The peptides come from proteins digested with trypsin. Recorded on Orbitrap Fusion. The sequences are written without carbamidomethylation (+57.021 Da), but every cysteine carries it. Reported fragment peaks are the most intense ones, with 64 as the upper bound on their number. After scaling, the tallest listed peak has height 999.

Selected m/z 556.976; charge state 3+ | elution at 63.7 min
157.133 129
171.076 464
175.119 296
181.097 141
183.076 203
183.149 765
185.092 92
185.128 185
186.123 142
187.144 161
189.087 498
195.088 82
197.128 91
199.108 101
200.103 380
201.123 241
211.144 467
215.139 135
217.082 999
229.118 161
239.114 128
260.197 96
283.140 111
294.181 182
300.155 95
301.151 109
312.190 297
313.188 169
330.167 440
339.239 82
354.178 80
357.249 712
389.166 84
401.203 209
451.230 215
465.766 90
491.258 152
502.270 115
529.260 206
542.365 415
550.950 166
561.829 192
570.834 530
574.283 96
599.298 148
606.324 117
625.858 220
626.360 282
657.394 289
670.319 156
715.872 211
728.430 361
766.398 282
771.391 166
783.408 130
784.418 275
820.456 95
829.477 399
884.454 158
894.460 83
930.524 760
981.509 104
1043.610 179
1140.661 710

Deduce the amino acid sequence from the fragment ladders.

Precursor (3+) at m/z 556.976: neutral mass 1667.906 Da.

y ladder, read from the C-terminal end, beginning with water plus a proton (19.018):
y2 260.197: +241.179 = a gap that may be K + L/I (this step gives no order)
y3 357.249: +97.052 = P
y5 542.365: +185.116 = a gap that may be G + K (this step gives no order)
y6 657.394: +115.029 = D
y7 728.430: +71.036 = A
y8 829.477: +101.047 = T
y9 930.524: +101.047 = T
y10 1043.610: +113.086 = L/I
y11 1140.661: +97.051 = P
Difference between MH+ and the last y ion: 528.25 = an unread stretch

b ions read from the N-terminal end; the starting point is a proton (1.007):
b2 217.082: +216.075 = a gap that may be D + T, or E + S (this step gives no order)
b3 330.167: +113.085 = L/I
b4 401.203: +71.036 = A
b5 529.260: +128.057 = Q

Putting the steps together: <gap 216.075>LAQPLTTAD<gap 185.116>P<gap 241.179>. This is not a full sequence. Any L could be I.

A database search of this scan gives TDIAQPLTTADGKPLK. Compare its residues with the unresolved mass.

216.075 = TD (calculated 216.075)
185.116 = GK (calculated 185.116)
241.179 = LK (calculated 241.179)
Whole peptide: calculated 1667.909 Da, measured 1667.906.

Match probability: 0.99
Peak identities: 217.082 = b_2+, 183.149 = internal-PL-CO, 930.524 = y_9+, 357.249 = y_3+, 1140.661 = y_11+, 570.834 = y_11++, 189.087 = a_2+, 211.144 = internal-PL, 330.167 = b_3+, 542.365 = y_5+, 829.477 = y_8+, 200.103 = internal-AQ, 728.430 = y_7+, 312.190 = internal-PLT, 657.394 = y_6+, 626.360 = y_12-H2O++ isotope, 201.123 = internal-DI-CO, 625.858 = y_12-H2O++, 401.203 = b_4+, 529.260 = b_5+, 561.829 = y_11-H2O++, 185.128 = internal-IA, 294.181 = internal-PLT-H2O, 1043.610 = y_10+, 313.188 = internal-IAQ, 187.144 = internal-LT-CO, 229.118 = internal-DI, 186.123 = internal-GK, 215.139 = internal-LT, 157.133 = internal-IA-CO, 301.151 = internal-DGK, 260.197 = y_2+, 300.155 = internal-DIA, 197.128 = internal-LT-H2O, 465.766 = y_9++, 389.166 = internal-TTAD, 339.239 = y_3-H2O+